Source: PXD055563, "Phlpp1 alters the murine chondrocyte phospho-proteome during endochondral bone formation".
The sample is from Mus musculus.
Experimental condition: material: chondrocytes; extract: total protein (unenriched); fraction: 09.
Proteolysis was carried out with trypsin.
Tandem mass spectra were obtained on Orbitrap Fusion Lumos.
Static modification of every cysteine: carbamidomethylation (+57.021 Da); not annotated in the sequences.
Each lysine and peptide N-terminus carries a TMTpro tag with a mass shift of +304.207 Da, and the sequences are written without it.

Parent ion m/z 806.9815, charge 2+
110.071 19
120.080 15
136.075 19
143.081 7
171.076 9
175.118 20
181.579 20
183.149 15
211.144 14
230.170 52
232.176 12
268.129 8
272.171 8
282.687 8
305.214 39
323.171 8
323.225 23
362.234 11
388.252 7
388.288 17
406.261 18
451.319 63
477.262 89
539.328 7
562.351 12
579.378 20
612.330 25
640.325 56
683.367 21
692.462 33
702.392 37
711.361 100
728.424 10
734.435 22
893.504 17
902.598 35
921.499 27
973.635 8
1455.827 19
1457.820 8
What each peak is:
mz,ion
711.361,b4
477.262,b2
451.319,y1
640.325,b3
305.214,whole tag
902.598,y5
692.462,y3
921.499,b6
612.330,a3
683.367,a4
579.378,y2
136.075,Imm-Y
893.504,a6
183.149,int. PI-CO
211.144,int. PI
562.351,y2-NH3
362.234,b1
973.635,y6
Proposed peptide: GDYAPILQK
Estimated probability: 0.50
Lower-ranked matches: GDYAPIIQK (0.50)
The I/L forms fit the peaks equally well.
Neutral mass: 1611.948 Da